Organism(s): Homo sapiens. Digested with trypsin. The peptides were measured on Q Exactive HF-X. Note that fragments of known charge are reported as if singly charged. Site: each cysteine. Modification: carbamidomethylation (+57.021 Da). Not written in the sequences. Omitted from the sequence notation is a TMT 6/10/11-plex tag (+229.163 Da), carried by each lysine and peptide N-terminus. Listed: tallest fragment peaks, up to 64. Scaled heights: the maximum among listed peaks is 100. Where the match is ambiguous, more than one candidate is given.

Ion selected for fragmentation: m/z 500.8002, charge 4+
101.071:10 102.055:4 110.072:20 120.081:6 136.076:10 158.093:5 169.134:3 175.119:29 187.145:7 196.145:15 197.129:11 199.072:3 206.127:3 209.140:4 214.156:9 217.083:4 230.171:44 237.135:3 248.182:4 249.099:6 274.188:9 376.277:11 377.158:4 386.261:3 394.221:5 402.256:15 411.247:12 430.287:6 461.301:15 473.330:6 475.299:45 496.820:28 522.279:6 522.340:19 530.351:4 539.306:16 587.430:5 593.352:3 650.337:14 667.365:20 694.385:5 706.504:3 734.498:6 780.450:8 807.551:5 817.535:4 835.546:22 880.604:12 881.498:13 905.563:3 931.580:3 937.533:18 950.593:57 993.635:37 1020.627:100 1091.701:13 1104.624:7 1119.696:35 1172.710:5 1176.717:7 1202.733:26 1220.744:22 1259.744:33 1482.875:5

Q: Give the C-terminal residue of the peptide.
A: Arginine [R].

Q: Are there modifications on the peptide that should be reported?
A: Nope.

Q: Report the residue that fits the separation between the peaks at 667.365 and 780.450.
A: That is a gap of 113.085, so it matches leucine or isoleucine (L/I) (residue mass 113.084).

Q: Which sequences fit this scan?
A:
1. KFTNAVTLQQHVR | 99%

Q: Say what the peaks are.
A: Imm-Q at 101.071, Imm-H at 110.072, Imm-F at 120.081, y1-NH3 at 158.093, y1 at 175.119, y3^2+ at 206.127, HV-CO internal at 209.140, intact tag at 230.171, HV internal at 237.135, y2 at 274.188, y3-NH3 at 394.221, y3 at 411.247, b4^2+ at 475.299, y4-NH3 at 522.279, y4 at 539.306, b1 at 587.430, y5-NH3 at 650.337, y5 at 667.365, a2 at 706.504, b2 at 734.498, y6 at 780.450, a3 at 807.551, b3-H2O at 817.535, b3 at 835.546, y7 at 881.498, b4-H2O at 931.580, b5 at 1020.627, a6 at 1091.701, b6 at 1119.696, b7-H2O at 1202.733, b7 at 1220.744

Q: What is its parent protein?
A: Sal-like protein 2 (SALL2, Q9Y467), residues 699 to 711.

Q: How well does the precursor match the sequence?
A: The error is -0.8 ppm, given a calculated m/z of 500.8006.

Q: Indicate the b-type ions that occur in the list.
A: b1, b2, b3, b4, b5, b6 and b7.

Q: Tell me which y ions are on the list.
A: y1, y2, y3, y4, y5, y6 and y7.